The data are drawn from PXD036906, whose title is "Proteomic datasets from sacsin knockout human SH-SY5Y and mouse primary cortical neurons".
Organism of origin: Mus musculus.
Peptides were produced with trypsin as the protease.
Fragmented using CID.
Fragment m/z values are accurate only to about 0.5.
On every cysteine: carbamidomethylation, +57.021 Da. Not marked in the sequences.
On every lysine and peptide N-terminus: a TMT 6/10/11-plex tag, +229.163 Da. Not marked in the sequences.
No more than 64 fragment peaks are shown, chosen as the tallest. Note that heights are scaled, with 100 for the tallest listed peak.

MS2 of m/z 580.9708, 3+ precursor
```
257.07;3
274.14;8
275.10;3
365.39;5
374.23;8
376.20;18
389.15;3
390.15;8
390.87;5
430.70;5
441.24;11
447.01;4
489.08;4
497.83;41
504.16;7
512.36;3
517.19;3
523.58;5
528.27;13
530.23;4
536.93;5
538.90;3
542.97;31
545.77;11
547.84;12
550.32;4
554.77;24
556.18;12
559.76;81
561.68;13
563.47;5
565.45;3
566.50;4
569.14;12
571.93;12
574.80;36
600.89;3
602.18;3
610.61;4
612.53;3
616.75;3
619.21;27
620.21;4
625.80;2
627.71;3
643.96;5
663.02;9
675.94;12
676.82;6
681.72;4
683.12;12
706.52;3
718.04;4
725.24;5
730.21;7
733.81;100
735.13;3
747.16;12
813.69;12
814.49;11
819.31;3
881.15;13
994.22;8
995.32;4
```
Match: NMENYLQDQK
Chance of being right: 0.99
PTMs: only the fixed ones
Elemental formula: C69[13C]8H123N17[15N]2O24S
Calculated monoisotopic mass: 1739.8918 Da
Matched intensity: 34%
Backbone bonds with an ion: 7 of 9
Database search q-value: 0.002
Protein match: Kinesin-like protein KIF3C (Kif3c, O35066)
Protein positions: 458-467
Taxon: Mus musculus
Precursor neutral mass: 1739.891 Da
Peak identities: 497.83 [b6++]; 574.80 [precursor-H2O+++]; 619.21 [y3 or b8++]; 376.20 [y1]; 881.15 [b5]; 561.68 [b7++]; 569.14 [y7++]; 747.16 [y4]; 683.12 [b9++]; 441.24 [b5++]; 374.23 [y4++]; 994.22 [b6]; 504.16 [y2]; 730.21 [y4-NH3]; 430.70 [y5++]; 447.01 [a2]; 718.04 [b4]; 995.32 [b6 isotope]